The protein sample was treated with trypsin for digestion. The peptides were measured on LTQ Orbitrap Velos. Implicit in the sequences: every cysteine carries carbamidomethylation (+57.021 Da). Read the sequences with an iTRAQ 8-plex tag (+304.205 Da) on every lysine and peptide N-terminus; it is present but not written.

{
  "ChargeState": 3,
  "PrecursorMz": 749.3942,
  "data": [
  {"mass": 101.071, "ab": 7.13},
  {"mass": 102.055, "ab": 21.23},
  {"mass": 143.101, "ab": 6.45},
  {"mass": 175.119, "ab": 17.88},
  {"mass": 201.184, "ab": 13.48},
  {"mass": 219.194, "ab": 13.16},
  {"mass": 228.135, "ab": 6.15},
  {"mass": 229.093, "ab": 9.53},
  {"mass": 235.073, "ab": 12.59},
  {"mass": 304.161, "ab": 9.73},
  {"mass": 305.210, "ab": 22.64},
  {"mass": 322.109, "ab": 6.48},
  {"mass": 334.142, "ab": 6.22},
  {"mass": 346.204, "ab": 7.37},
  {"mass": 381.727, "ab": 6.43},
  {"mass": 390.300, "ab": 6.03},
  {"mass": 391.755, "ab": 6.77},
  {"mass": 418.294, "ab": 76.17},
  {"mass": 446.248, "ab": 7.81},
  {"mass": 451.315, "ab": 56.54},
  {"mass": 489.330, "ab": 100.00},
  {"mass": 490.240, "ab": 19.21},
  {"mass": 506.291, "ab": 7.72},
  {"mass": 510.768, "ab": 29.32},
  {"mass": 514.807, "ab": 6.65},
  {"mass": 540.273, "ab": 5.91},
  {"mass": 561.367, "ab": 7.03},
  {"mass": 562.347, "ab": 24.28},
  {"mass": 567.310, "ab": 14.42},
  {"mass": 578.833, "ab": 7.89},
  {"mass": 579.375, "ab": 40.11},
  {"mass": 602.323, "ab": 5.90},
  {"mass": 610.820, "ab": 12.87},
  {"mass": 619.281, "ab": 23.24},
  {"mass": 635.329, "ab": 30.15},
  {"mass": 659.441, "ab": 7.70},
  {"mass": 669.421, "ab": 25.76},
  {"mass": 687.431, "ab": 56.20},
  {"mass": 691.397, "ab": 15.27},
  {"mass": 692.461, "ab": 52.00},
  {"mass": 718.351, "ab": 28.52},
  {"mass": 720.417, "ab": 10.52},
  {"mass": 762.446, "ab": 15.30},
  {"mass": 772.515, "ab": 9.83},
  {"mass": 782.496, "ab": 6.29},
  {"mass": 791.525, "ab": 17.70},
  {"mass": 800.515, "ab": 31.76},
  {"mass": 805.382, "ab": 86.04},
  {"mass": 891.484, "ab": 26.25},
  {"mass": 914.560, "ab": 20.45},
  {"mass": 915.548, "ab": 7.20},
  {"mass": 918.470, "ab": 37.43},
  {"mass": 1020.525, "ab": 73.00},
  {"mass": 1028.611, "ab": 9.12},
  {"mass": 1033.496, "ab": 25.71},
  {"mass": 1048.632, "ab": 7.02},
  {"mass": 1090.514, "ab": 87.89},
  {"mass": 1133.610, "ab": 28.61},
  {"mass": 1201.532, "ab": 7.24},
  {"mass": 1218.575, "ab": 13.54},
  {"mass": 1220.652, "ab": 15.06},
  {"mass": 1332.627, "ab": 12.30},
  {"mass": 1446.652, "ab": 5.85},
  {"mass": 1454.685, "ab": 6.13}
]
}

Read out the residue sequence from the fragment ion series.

A precursor at m/z 749.3942 with charge 3+ means a neutral mass of 2245.161 Da.

In the y series, reading runs from the C-terminus and begins at water plus a proton (19.018):
y1 175.119: +156.101 = R
y2 304.161: +129.042 = E
y3 490.240: +186.079 = W
y4 619.281: +129.041 = E
y5 718.351: +99.070 = V
y6 805.382: +87.031 = S
y7 918.470: +113.088 = L/I
y8 1033.496: +115.026 = D
y9 1090.514: +57.018 = G
y10 1218.575: +128.061 = Q
y11 1332.627: +114.052 = N
y12 1446.652: +114.025 = N
Difference between MH+ and the last y ion: 799.52 = residues left unassigned

b ions, from the N-terminus, starting at a proton (1.007):
b1 418.294: +417.287 = L/I with the terminal +304.21
b2 489.330: +71.036 = A
b4 687.431: +198.101 = maybe P + T; order not shown
b5 800.515: +113.084 = L/I
b6 914.560: +114.045 = N
b7 1028.611: +114.051 = N

From these steps alone: LA[198.101]LNNQGDLSVEWER. L = Leu or Ile.

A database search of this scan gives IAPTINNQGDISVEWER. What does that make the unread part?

The gap of 198.101 is PT, calculated 198.100.
The whole peptide comes to 2245.165 Da, against 2245.161 measured.

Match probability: 0.99
Peak assignments: 489.330 -> b2; 1090.514 -> y9; 805.382 -> y6; 418.294 -> b1; 687.431 -> b4; 918.470 -> y7; 800.515 -> b5; 718.351 -> y5; 669.421 -> b4-18; 1033.496 -> y8; 619.281 -> y4; 305.210 -> tag ion; 102.055 -> immonium E; 914.560 -> b6; 490.240 -> y3; 175.119 -> y1; 1218.575 -> y10; 1332.627 -> y11; 304.161 -> y2; 229.093 -> internal NN; 1028.611 -> b7; 659.441 -> a4; 1201.532 -> y10-17; 101.071 -> immonium Q; 782.496 -> b5-18; 228.135 -> internal IN; 390.300 -> a1; 540.273 -> internal PTINN; 1446.652 -> y12